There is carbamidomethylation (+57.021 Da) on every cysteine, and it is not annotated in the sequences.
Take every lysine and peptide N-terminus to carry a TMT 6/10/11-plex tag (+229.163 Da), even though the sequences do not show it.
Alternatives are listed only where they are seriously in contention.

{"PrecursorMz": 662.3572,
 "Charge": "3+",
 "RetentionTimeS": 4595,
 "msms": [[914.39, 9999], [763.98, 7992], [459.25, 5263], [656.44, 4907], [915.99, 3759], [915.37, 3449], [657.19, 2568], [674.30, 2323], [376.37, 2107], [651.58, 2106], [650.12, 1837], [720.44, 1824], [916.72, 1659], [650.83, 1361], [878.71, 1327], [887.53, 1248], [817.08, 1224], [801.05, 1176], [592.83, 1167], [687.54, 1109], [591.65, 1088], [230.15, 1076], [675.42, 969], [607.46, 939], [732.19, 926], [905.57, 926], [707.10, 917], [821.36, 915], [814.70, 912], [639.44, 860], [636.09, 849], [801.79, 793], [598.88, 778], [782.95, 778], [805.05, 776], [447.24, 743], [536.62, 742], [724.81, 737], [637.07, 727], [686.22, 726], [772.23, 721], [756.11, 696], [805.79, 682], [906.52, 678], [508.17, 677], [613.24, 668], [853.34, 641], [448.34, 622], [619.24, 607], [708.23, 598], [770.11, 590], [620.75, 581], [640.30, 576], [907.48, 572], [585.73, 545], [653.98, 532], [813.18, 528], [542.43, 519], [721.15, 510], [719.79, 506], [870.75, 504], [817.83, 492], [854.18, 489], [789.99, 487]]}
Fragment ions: y1 376.37, y2 447.24, b2 459.25, y8-H2O^2 592.83, y9^2 650.83, y4 674.30, y4 isotope 675.42, b4 686.22, b10^2 720.44, y11^2 763.98, y12^2 821.36, b6 914.39, b6 isotope 915.37
Best match: NDLNPMFLDQVAK plus a sodium ion in place of a proton (+21.982 Da), site not determined
Conf.: 90%
Could also be: none
Precursor neutral mass: 1984.050 Da

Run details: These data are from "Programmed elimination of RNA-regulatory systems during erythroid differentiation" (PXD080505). The study's record names Homo sapiens and Mus musculus. Recorded for this sample: material: sorted blood reticulocytes; method: TMT multiplexed, SPS-MS3 with FAIMS; fraction: BPRP fraction 07. Cleavage enzyme: trypsin. Fragmentation was carried out by CID. Fragment tolerance: 0.5 m/z.